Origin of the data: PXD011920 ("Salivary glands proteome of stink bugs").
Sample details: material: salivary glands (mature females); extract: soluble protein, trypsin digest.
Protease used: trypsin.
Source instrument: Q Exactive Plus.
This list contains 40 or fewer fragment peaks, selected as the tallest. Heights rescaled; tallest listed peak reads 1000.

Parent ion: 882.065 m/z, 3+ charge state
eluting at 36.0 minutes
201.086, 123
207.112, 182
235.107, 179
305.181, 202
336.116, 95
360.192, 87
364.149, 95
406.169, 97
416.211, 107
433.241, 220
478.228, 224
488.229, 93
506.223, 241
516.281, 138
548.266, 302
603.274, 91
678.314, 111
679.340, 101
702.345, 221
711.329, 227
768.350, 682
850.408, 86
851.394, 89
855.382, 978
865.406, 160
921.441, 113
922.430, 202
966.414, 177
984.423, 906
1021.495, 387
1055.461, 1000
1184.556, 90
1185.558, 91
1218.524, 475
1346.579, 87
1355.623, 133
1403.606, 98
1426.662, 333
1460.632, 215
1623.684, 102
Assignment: SGYPGYYPSVIGGGAYAESGYDQSAK
Probability: 0.99
Mods: none | Molecular formula: C119H166N28O41 | Monoisotopic mass: 2643.1765 Da | Share of listed intensity explained: 73% | Backbone bonds with an ion: 13 of 25 | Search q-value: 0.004 | Peptide ends: one end was not made by the enzyme
What each peak is:
1055.46  y10
855.38  y8
984.42  y9
768.35  y7
1218.52  y11
1426.66  b15
548.27  y5
711.33  y6
433.24  y4
1460.63  y15
305.18  y3
207.11  int AY-CO
235.11  int AY
966.41  y9-H2O
1355.62  b14
201.09  int AE
416.21  y4-NH3
1403.61  y14
364.15  int YAE
336.12  int GYD
1185.56  b11 isotope
1184.56  b11
1346.58  y13